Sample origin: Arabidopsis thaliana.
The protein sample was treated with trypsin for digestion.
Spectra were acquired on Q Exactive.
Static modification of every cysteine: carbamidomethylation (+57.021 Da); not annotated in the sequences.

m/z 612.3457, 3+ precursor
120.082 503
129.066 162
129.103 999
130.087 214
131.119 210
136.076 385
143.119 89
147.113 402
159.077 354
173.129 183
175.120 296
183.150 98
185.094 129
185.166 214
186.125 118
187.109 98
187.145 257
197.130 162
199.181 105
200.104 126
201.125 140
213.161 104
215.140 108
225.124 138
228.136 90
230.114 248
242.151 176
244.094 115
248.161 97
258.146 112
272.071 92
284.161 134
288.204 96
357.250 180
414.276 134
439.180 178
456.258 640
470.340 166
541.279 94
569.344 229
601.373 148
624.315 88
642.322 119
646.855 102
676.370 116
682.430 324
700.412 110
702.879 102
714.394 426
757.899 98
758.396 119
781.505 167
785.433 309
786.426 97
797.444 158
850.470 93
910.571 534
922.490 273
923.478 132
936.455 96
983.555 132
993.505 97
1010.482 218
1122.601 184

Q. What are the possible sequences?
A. LQSTLAVSLHAPNQSLR
Chance of being right: 0.99

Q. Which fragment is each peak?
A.
ion	m/z
y6	714.394
y7	785.433
y1	175.120
y8	922.490
y10	1122.601
b2	242.151
y15 2+	797.444
b2-NH3	225.124
y12 2+	646.855
y2	288.204

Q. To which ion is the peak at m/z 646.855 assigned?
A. It is y12 2+ at m/z 646.855: the last 12 residues (AVSLHAPNQSLR), charge 2+.